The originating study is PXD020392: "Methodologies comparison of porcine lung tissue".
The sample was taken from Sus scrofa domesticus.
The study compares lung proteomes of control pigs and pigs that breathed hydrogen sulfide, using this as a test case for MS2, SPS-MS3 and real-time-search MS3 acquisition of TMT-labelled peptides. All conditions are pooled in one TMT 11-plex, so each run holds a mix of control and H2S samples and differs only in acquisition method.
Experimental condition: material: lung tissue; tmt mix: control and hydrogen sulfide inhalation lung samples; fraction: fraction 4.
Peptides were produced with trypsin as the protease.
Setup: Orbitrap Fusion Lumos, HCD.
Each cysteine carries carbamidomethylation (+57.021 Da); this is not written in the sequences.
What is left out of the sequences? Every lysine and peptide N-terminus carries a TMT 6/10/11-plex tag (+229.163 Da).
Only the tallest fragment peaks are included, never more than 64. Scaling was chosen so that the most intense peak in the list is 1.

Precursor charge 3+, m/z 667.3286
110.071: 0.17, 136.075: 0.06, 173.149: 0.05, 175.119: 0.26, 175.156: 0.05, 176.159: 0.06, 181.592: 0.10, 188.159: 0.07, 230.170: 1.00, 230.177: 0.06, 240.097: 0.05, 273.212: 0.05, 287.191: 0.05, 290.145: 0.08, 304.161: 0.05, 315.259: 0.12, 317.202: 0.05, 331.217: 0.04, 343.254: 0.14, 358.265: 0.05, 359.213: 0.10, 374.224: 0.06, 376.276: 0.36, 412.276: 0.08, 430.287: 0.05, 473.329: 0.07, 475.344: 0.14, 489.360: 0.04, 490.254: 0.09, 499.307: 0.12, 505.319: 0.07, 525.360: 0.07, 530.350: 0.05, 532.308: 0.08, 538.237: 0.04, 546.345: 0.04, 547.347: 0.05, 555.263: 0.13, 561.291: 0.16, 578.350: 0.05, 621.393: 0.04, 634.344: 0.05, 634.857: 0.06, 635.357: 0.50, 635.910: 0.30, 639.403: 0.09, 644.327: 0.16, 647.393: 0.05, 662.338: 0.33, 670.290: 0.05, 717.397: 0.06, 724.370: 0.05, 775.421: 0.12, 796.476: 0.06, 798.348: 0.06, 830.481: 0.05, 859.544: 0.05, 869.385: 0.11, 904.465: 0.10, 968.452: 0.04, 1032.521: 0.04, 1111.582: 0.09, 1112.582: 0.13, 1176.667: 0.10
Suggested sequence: EMATIEQVAQDNHER
Match confidence: 0.99
Modifications: only the fixed ones; Molecular formula: C79[13C]4H135N24[15N]O30S; Theoretical neutral mass: 1998.9632 Da; Precursor error: +0.4 ppm; Share of listed intensity explained: 44%; Bonds covered: 13 of 14; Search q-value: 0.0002; Measured neutral mass: 1998.964 Da; Residues the ladder does not order: N12-H13
Fragment assignments: 175.12 (y1), 304.16 (y2), 555.26 (y4), 670.29 (y5), 798.35 (y6), 869.39 (y7), 968.45 (y8), 359.21 (b1), 490.25 (b2), 561.29 (b3), 662.34 (b4), 775.42 (b5), 904.47 (b6), 1032.52 (b7), 538.24 (y4-NH3), 644.33 (b4-H2O), 331.22 (a1), 634.34 (a4), 110.07 (Imm-H), 230.17 (intact tag)